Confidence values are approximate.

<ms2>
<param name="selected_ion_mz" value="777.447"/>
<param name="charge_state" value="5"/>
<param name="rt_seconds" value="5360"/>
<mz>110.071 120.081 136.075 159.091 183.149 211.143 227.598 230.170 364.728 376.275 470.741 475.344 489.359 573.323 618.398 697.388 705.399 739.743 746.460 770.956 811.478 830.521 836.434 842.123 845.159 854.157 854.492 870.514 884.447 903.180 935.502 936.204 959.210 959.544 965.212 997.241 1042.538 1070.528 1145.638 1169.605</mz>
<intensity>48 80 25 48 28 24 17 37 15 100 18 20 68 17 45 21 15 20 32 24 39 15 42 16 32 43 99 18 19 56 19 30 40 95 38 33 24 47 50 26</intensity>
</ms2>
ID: [TMT6plex]-ILVVADNNK[TMT6plex]DGK[TMT6plex]ISFEEFVSLMQELK[TMT6plex], fairly high
Intensity explained: 45%
Backbone bonds with an ion: 9 of 25
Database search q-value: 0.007
Protein's organism: Mus musculus
Precursor neutral mass: 3882.199 Da
Order not fixed by the main ion series: I1-D10, G11-E17, L21-M22
Peak identities: 120.081 imm(F), 230.170 cleaved tag, 364.728 y4-H2O(2+), 376.275 y1, 489.359 y2, 618.398 y3, 746.460 y4, 770.956 b10(2+), 854.157 b17(3+), 854.492 b17(3+) 13C, 903.180 b18(3+), 936.204 b19(3+), 965.212 b20(3+)

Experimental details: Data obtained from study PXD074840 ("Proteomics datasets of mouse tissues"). Sample source (organism): Mus musculus. Conditions of this sample: strain: C57BL/6N; sex: male and female mixed in TMT set. The digestion used trypsin. MS2 spectra: HCD, acquired on Orbitrap Exploris 240.